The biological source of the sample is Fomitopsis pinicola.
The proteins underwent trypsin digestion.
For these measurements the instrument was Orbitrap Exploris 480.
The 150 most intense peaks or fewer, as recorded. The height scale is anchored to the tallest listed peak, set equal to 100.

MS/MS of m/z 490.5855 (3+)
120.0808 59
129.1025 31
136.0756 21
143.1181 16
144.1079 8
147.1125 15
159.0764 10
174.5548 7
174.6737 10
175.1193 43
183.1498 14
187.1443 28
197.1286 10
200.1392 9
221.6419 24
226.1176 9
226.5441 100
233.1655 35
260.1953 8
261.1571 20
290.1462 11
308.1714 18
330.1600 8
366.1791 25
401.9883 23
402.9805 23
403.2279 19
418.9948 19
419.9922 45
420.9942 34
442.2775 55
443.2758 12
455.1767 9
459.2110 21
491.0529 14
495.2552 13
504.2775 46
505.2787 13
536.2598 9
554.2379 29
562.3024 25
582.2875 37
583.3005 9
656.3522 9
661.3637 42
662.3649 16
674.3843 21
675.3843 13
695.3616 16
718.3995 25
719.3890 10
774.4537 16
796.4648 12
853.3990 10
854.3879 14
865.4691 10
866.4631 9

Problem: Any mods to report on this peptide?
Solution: None to report.

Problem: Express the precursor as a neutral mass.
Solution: M = (m/z − 1.00728) × 3 = 1468.735 Da.

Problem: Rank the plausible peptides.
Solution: VAHMDIEGLTLDR
Reliability: 0.99

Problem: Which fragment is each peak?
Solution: 504.28 y4 | 175.12 y1 | 554.24 b5 | 674.38 y6 | 403.23 y3 | 308.17 b3 | 143.12 a2 | 505.28 y4 isotope | 675.38 y6 isotope | 290.15 y2
Probably co-isolated: DIHPVVIISAYNK/3 at m/z 490.28, with 147.11 y1 | 261.16 y2 | 366.18 b3 | 495.26 y4 | 562.30 b5 | 582.29 y5 | 661.36 b6 | 774.45 b7